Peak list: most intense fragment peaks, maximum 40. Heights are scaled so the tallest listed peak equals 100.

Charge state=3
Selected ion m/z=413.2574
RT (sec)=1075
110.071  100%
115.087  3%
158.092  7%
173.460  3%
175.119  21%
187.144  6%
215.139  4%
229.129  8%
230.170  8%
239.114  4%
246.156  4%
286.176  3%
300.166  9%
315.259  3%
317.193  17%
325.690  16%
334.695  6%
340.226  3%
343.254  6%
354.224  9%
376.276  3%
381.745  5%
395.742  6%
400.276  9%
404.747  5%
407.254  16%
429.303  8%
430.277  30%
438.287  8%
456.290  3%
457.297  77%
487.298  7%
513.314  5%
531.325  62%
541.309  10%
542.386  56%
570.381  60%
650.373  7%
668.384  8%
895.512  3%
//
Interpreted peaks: 175.119 = y1, 246.156 = y2, 317.193 = y3, 430.277 = y4, 531.325 = y5, 668.384 = y6, 334.695 = y6^2+, 895.512 = y9, 343.254 = b1, 400.276 = b2, 457.297 = b3, 570.381 = b4, 354.224 = b5^2+, 404.747 = b6^2+, 158.092 = y1-NH3, 229.129 = y2-NH3, 300.166 = y3-NH3, 513.314 = y5-H2O, 650.373 = y6-H2O, 325.690 = y6-H2O^2+, 395.742 = b6-H2O^2+, 315.259 = a1, 429.303 = a3, 542.386 = a4, 407.254 = precursor-H2O^3+, 187.144 = internal-TI-CO, 215.139 = internal-TI, 239.114 = internal-HT, 286.176 = internal-TIA, 110.071 = imm. H, 230.170 = intact tag
Suggested sequence: [TMT6plex]-LGGIHTIAAR (99%)
PTMs: a TMT 6/10/11-plex tag on the N-terminus | Mass error: -0.1 ppm | Cleavages seen: 9 of 9 | From protein: Uncharacterized protein C10orf120 (C10orf120, Q5SQS8) | Protein positions: 86-95 | Order not fixed by the main ion series: none

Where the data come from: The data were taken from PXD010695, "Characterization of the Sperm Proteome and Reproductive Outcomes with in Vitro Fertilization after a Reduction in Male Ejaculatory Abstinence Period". Sample from Homo sapiens. Recorded for this sample: material: sperm from semen; clinical group: normal. Digestion protease: trypsin. The measurements used Orbitrap Fusion as the mass spectrometer and HCD for fragmentation.